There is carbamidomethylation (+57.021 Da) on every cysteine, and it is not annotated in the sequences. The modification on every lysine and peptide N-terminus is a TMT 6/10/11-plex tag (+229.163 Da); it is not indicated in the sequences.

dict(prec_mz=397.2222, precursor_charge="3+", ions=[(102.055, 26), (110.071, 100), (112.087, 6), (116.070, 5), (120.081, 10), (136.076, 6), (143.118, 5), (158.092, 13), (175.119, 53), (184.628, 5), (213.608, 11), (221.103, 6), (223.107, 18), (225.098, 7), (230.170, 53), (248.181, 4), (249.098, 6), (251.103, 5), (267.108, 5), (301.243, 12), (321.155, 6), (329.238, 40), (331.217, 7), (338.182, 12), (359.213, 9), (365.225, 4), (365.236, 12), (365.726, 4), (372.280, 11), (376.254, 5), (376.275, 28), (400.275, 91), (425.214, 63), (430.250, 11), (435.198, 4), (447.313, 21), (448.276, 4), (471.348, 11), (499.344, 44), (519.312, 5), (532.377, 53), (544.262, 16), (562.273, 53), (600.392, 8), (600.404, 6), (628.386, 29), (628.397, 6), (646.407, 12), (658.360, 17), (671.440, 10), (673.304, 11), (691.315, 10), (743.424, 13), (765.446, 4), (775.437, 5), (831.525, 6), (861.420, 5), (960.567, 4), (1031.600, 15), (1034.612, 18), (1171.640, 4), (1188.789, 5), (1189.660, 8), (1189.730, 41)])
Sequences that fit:
  VAVEHSYR - near certain, 99%
Modifications: only the fixed ones; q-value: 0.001; Taxon: Homo sapiens; Order not shown by the fragments: none
Annotated peaks:
- y_1, 175.119
- y_2, 338.182
- y_3, 425.214
- y_4, 562.273
- y_5, 691.315
- y_7, 861.420
- b_1, 329.238
- b_2, 400.275
- b_3, 499.344
- b_4, 628.386
- b_5, 765.446
- y_1-NH3, 158.092
- y_2-NH3, 321.155
- y_4-H2O, 544.262
- y_5-H2O, 673.304
- a_1, 301.243
- a_2, 372.280
- a_3, 471.348
- a_4, 600.392
- SY-CO internal, 223.107
- HS internal, 225.098
- EH-H2O internal, 249.098
- SY internal, 251.103
- EH internal, 267.108
- Imm-E, 102.055
- Imm-H, 110.071
- Imm-R-NH3, 112.087
- Imm-Y, 136.076
- whole tag, 230.170

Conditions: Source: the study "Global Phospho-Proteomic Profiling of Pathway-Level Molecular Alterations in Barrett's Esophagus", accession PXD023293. Sample source (organism): Homo sapiens. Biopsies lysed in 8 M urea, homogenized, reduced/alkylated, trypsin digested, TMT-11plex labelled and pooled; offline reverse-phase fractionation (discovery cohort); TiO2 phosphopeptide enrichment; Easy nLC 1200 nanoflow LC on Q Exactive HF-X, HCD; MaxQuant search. Conditions of this sample: material: esophageal biopsy; multiplexed: Barrett's esophagus, paired adjacent normal and non-Barrett's control biopsies. Digest: trypsin. The mass spectrometer was Q Exactive HF-X. The software merged each recognised isotope cluster into one peak at charge 1.